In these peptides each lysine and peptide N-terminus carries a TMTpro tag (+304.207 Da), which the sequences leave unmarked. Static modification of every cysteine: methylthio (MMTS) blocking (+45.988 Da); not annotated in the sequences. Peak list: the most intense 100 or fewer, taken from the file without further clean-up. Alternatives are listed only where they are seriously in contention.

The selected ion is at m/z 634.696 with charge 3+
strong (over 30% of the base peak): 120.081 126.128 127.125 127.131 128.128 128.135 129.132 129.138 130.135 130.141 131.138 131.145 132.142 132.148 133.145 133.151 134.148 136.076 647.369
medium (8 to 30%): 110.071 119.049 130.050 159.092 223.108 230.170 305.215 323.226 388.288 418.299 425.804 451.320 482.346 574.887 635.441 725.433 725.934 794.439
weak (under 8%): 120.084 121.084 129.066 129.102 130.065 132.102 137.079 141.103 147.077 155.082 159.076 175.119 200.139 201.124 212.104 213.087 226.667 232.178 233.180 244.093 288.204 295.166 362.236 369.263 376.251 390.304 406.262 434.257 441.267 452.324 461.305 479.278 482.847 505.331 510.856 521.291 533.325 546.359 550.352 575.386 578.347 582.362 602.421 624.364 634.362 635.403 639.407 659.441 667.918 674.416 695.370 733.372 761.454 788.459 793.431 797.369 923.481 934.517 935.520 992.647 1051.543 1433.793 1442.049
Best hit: KILGQEGDASYL
Match probability: 95%
Share of listed intensity explained: 72%
Backbone bonds with an ion: 9 of 11
Protein match: Interleukin enhancer-binding factor 2 (ILF2, Q12905)
Position in protein: 328-339
Organism: Homo sapiens
Residues whose order the peaks leave open: A9-S10, Y11-L12
Ion assignments: 126.128 -> reporter ion, 127.125 -> reporter ion, 127.131 -> reporter ion, 128.128 -> reporter ion, 128.135 -> reporter ion, 129.132 -> reporter ion, 129.138 -> reporter ion, 130.135 -> reporter ion, 130.141 -> reporter ion, 131.138 -> reporter ion, 131.145 -> reporter ion, 132.142 -> reporter ion, 132.148 -> reporter ion, 133.145 -> reporter ion, 133.151 -> reporter ion, 134.148 -> reporter ion, 136.076 -> imm. Y, 137.079 -> imm. Y iso1, 244.093 -> GDA internal, 295.166 -> y2, 305.215 -> intact tag, 369.263 -> b1++, 425.804 -> b2++, 482.346 -> b3++, 482.847 -> b3++ iso1, 510.856 -> b4++, 574.887 -> b5++, 575.386 -> b5++ iso1, 639.407 -> b6++, 667.918 -> b7++, 725.433 -> b8++, 725.934 -> b8++ iso1

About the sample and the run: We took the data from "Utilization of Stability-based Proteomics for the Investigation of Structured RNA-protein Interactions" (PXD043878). The sample comes from Homo sapiens. Experimental condition: strain: LNCaP; material: nuclear lysate. Digestion enzyme: trypsin. Mass spectrometer Orbitrap Exploris 480, fragmentation HCD.